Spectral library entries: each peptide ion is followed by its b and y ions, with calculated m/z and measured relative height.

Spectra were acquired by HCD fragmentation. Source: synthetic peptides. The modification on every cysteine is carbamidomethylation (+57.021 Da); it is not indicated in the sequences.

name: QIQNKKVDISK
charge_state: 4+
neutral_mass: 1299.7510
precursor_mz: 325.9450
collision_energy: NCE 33
mz_array: [147.113, 234.145, 242.150, 345.213, 347.229, 409.261, 462.256, 477.772, 561.324, 612.346, 689.419]
intensity_array: [51, 100, 6, 3, 24, 3, 26, 4, 17, 2, 11]
assignment: ["y1", "y2", "b2", "y6²⁺", "y3", "y7²⁺", "y4", "b8²⁺", "y5", "b5", "y6"]

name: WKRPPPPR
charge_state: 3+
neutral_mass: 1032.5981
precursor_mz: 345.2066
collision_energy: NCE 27
mz_array: [175.119, 233.642, 236.145, 272.172, 282.169, 284.671, 333.198, 360.219, 369.224, 424.267, 466.277, 471.283, 563.330]
intensity_array: [6, 3, 2, 13, 8, 1, 1, 33, 18, 100, 9, 1, 28]
assignment: ["y1", "y4²⁺", "b3²⁺", "y2", "y5²⁺", "b4²⁺", "b5²⁺", "y6²⁺", "y3", "y7²⁺", "y4", "b3", "y5"]

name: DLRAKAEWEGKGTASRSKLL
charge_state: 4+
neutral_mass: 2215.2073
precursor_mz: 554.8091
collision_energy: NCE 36
mz_array: [132.102, 187.144, 219.134, 229.118, 245.186, 292.679, 328.198, 373.228, 373.281, 385.219, 387.745, 392.719, 416.242, 428.895, 438.269, 447.902, 456.257, 460.313, 466.780, 478.268, 481.584, 485.759, 505.263, 521.283, 530.827, 544.962, 559.338, 578.791, 584.352, 586.308, 616.414, 623.859, 642.838, 655.389, 658.017, 663.373, 671.349, 695.711, 703.446, 716.899, 721.873, 774.483, 784.431, 816.939, 875.531, 932.552, 970.510, 986.522, 1099.553, 1117.669, 1156.575]
intensity_array: [100, 2, 2, 9, 29, 3, 19, 9, 2, 20, 4, 24, 4, 2, 4, 4, 16, 2, 27, 17, 3, 21, 3, 6, 14, 3, 59, 9, 30, 7, 3, 29, 26, 16, 78, 11, 11, 42, 14, 22, 4, 17, 36, 3, 7, 26, 7, 6, 9, 3, 5]
assignment: ["y1", "y3²⁺", "b6³⁺", "b2", "y2", "b5²⁺", "b6²⁺", "y11³⁺", "y3", "b3", "y7²⁺", "b7²⁺", "y12³⁺", "b11³⁺", "y8²⁺", "b12³⁺", "b4", "y4", "y9²⁺", "y13³⁺", "b13³⁺", "b8²⁺", "b14³⁺", "y14³⁺", "y10²⁺", "y15³⁺", "y11²⁺", "b10²⁺", "b5", "b16³⁺", "y5", "y12²⁺", "b11²⁺", "b6", "b18³⁺", "y18³⁺", "b12²⁺", "b19³⁺", "y6", "y13²⁺", "b13²⁺", "y7", "b7", "y15²⁺", "y8", "y9", "b8", "b18²⁺", "b9", "y11", "b10"]

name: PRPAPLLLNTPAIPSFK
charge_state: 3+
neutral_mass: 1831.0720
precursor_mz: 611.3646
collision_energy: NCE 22
mz_array: [147.113, 147.594, 254.161, 316.698, 373.240, 380.224, 422.251, 429.782, 430.747, 478.266, 486.803, 537.327, 544.311, 591.350, 621.372, 632.388, 677.914, 745.472, 759.440, 858.556, 860.488, 972.599, 974.531, 1073.647]
intensity_array: [3, 3, 3, 6, 31, 42, 4, 33, 11, 33, 41, 90, 3, 4, 5, 17, 17, 45, 100, 19, 20, 5, 26, 9]
assignment: ["y1", "y2²⁺", "b2", "b6²⁺", "b7²⁺", "y7²⁺", "b4", "b8²⁺", "y8²⁺", "y4", "b9²⁺", "b10²⁺", "y10²⁺", "y5", "b12²⁺", "b6", "b13²⁺", "b7", "y7", "b8", "y8", "b9", "y9", "b10"]

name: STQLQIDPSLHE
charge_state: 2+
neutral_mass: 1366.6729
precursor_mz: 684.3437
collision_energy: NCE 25
mz_array: [148.060, 189.087, 285.119, 317.146, 398.203, 430.230, 469.733, 485.235, 526.275, 558.288, 582.288, 590.304, 610.817, 640.828, 671.372, 697.315, 786.399, 810.399, 938.458, 1051.542, 1083.568, 1179.600]
intensity_array: [4, 10, 23, 53, 3, 46, 3, 4, 4, 24, 100, 20, 3, 5, 17, 73, 7, 72, 53, 46, 2, 4]
assignment: ["y1", "b2", "y2", "b3", "y3", "b4", "y8²⁺", "y4", "y9²⁺", "b5", "y5", "y10²⁺", "b11²⁺", "y11²⁺", "b6", "y6", "b7", "y7", "y8", "y9", "b10", "y10"]

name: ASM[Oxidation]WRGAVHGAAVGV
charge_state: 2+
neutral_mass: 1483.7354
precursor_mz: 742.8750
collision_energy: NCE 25
mz_array: [175.108, 274.176, 345.213, 416.250, 473.272, 506.743, 535.253, 570.772, 606.291, 610.331, 648.292, 655.825, 684.336, 707.356, 709.399, 776.351, 837.458, 875.419, 1012.478, 1069.500, 1140.537, 1211.574]
intensity_array: [1, 2, 2, 1, 4, 6, 9, 34, 100, 11, 1, 79, 30, 1, 2, 3, 1, 10, 10, 2, 3, 1]
assignment: ["y2", "y3", "y4", "y5", "y6", "b9²⁺", "b10²⁺", "b11²⁺", "b12²⁺", "y7", "b5", "b13²⁺", "b14²⁺", "y14²⁺", "y8", "b7", "y10", "b8", "b9", "b10", "b11", "b12"]

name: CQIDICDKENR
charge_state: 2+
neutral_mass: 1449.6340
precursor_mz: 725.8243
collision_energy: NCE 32
mz_array: [175.119, 289.096, 289.162, 402.181, 418.204, 467.724, 517.208, 525.238, 546.299, 581.780, 661.326, 821.357, 934.441, 1049.468, 1162.552]
intensity_array: [15, 100, 21, 18, 9, 12, 22, 7, 31, 17, 21, 46, 42, 77, 68]
assignment: ["y1", "b2", "y2", "b3", "y3", "y7²⁺", "b4", "y8²⁺", "y4", "y9²⁺", "y5", "y6", "y7", "y8", "y9"]

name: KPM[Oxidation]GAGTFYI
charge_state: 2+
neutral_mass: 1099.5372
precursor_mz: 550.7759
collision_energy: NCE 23
mz_array: [132.102, 226.155, 295.165, 373.190, 403.697, 442.234, 485.229, 501.249, 558.270, 659.318, 806.387, 969.450]
intensity_array: [21, 1, 34, 1, 5, 1, 12, 1, 1, 10, 100, 46]
assignment: ["y1", "b2", "y2", "b3", "b8²⁺", "y3", "b9²⁺", "b5", "b6", "b7", "b8", "b9"]